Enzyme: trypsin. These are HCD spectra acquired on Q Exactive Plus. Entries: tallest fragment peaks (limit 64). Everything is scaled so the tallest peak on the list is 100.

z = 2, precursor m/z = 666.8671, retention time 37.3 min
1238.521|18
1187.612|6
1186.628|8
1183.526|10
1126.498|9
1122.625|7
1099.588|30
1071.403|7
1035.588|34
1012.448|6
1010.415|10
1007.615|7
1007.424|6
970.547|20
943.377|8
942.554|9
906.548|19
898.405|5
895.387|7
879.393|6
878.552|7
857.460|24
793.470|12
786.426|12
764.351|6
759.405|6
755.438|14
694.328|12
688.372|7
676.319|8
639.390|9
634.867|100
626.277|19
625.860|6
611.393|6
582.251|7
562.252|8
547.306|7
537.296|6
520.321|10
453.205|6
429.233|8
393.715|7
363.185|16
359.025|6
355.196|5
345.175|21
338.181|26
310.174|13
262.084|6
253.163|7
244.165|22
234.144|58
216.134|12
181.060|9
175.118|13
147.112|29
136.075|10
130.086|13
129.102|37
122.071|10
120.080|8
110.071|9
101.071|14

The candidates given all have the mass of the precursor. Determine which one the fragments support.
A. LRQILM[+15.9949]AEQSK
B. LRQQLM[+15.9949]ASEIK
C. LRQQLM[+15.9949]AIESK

Which one? C, LRQQLM[+15.9949]AIESK.

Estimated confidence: 0.99
Fragment ions: 101.071 Q immonium | 129.102 y1-H2O | 130.086 y1-NH3 | 147.112 y1 | 216.134 y2-H2O | 234.144 y2 | 253.163 b2-NH3 | 345.175 y3-H2O | 363.185 y3 | 393.715 b6++ | 429.233 b7++ | 547.306 y5 | 611.393 a5 | 634.867 p-CH4SO++ | 639.390 b5 | 786.426 b6 | 857.460 b7 | 906.548 b8-CH4SO | 942.554 a8 | 970.547 b8 | 1035.588 b9-CH4SO | 1099.588 b9 | 1122.625 b10-CH4SO | 1186.628 b10